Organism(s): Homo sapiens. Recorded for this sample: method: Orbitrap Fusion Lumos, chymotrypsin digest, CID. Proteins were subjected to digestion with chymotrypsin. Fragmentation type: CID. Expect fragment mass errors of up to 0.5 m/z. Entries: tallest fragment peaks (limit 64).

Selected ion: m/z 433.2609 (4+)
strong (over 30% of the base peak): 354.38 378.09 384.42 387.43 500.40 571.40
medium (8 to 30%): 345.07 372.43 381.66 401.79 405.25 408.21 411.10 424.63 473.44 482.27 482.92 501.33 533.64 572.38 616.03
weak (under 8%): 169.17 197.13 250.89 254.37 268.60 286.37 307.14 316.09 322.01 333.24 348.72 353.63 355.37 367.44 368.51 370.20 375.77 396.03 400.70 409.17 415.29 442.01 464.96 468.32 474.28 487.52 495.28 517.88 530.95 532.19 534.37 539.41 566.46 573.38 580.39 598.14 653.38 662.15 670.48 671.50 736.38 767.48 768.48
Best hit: NRHQEAKVPVAIRVL
Conf.: secure, 99%
Modifications: none
Monoisotopic mass: 1729.0111 Da
Matched intensity: 57%
Bonds covered: 6 of 14
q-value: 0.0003
Protein match: Cadherin-11 (CDH11, P55287)
Protein positions: 465-479
Species: Homo sapiens
Precursor neutral mass: 1729.014 Da
Stretches of unproven order: N1-H3, Q4-A6, K7-V8, I12-L15
Fragment assignments:
y4: 500.40
y5: 571.40
y6: 670.48
y7: 767.48
y7(2+): 384.42
b3: 408.21
b6: 736.38
b9(3+): 354.38
b10(2+): 580.39
b11(2+): 616.03
b11(3+): 411.10
b8-H2O(2+): 473.44
y3 or b10(3+): 387.43
b8(2+) or y4-H2O: 482.27
b3+i: 409.17
y4+i: 501.33
y5+i: 572.38
y6+i: 671.50
y7+i: 768.48